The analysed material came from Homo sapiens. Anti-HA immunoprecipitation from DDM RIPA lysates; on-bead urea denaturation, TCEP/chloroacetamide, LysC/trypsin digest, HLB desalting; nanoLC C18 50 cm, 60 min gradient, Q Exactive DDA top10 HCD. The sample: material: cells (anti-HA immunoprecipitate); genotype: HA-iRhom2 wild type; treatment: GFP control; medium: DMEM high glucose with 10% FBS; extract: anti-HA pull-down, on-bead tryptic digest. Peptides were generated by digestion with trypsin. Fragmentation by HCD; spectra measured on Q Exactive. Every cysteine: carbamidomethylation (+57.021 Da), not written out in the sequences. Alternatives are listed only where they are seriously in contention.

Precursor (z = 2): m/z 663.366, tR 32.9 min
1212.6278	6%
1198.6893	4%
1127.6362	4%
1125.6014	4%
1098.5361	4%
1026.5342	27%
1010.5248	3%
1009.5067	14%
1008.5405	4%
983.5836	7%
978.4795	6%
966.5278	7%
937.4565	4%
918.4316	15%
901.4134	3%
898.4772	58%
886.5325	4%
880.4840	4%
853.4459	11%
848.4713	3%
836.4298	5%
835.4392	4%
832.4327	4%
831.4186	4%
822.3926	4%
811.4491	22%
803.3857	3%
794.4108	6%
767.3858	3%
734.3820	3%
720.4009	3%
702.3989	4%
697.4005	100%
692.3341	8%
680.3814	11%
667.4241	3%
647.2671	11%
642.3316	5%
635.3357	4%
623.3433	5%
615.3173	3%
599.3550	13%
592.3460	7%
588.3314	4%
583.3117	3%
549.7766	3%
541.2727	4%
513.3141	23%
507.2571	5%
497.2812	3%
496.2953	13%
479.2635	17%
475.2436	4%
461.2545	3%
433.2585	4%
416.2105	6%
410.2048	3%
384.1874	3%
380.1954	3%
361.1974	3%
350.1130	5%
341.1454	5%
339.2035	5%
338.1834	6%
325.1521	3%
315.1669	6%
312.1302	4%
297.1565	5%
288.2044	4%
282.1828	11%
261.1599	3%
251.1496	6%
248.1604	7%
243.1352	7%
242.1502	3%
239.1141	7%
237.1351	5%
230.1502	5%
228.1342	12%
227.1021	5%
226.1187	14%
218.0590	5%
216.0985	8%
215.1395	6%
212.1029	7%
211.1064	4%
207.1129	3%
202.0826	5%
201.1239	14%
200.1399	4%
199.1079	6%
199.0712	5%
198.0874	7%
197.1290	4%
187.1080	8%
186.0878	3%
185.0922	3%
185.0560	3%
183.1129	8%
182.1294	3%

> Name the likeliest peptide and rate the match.
LSVQSNPSPQLR - near certain, 99%

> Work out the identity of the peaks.
697.4005 -> y6; 898.4772 -> y8; 1026.5342 -> y9; 513.3141 -> y4; 811.4491 -> y7; 1009.5067 -> y9-NH3; 226.1187 -> int(PQ); 201.1239 -> b2; 228.1342 -> int(VQ); 282.1828 -> b3-H2O; 680.3814 -> y6-NH3; 187.1080 -> int(SV); 183.1129 -> b2-H2O; 216.0985 -> int(QS); 198.0874 -> int(QS-H2O); 212.1029 -> int(NP); 1212.6278 -> y11; 794.4108 -> y7-NH3; 315.1669 -> int(SVQ); 202.0826 -> int(SN); 339.2035 -> int(PQL); 297.1565 -> int(SVQ-H2O); 1125.6014 -> y10; 200.1399 -> int(VQ-CO); 288.2044 -> y2; 185.0922 -> int(PS); 410.2048 -> int(PSPQ); 242.1502 -> int(QL)

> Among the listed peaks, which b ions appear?
b2.